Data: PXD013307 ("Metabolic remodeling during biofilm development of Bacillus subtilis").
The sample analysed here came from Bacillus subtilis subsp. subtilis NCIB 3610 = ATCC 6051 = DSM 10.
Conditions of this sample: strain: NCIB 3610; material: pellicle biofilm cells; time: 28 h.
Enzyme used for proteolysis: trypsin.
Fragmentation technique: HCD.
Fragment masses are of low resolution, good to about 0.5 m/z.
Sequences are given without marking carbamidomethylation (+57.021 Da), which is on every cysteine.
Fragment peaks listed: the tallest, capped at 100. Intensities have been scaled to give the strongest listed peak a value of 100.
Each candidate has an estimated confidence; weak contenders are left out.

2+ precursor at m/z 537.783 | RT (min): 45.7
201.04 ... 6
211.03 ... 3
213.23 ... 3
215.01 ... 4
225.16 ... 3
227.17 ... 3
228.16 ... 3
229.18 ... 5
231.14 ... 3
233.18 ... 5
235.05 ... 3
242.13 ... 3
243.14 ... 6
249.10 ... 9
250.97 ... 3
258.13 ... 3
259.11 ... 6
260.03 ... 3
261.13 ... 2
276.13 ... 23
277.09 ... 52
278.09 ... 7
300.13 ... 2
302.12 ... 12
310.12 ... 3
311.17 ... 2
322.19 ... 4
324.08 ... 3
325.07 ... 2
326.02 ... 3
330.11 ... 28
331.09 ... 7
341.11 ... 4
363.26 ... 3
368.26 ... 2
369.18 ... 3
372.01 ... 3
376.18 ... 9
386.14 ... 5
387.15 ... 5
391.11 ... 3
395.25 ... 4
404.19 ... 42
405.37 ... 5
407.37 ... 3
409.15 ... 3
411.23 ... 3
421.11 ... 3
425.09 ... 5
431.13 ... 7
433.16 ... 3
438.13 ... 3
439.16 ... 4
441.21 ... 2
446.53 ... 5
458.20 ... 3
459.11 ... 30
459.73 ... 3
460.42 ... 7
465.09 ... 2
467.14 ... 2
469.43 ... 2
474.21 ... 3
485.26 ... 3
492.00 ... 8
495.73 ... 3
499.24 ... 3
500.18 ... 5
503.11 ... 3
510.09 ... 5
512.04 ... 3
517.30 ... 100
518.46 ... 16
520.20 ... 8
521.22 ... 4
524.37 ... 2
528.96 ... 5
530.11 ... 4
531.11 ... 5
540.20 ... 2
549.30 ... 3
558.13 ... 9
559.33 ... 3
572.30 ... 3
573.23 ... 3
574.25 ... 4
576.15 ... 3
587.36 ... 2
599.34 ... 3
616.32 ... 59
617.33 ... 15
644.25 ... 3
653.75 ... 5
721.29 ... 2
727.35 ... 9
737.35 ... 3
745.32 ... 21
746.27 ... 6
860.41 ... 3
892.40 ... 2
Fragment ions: y2 +TR = 276.13, y3 +Q = 404.19, y4 +L = 517.30, y5 +V = 616.32, y6 +E = 745.32, y7 +F = 892.40, b3 +(-17.03)-QAF = 330.11, b4 +E = 459.11, b5 +V = 558.13, y2-H2O = 258.13, y3-H2O = 386.14, y3-NH3 = 387.15, y4-H2O = 499.24, y5-NH3 = 599.34, y6-H2O = 727.35, b5-H2O = 540.20, a3 = 302.12, y3 iso1 = 405.37, y4 iso1 = 518.46, b5 iso1 = 559.33, y5 iso1 = 617.33, y6 iso1 = 746.27
Peptide call: (-17.03)-QAFEVLQTR
Confidence: 99%
Formula: C48H75N13O15 | Matched intensity: 54% | Backbone bonds with an ion: 6 of 8 | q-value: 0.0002 | From protein: L-Ala-D/L-Glu epimerase (ykfB, O34508) | Position in protein: 252-260 | Precursor neutral mass: 1073.551 Da | Order not shown by the fragments: Q1-A2, T8-R9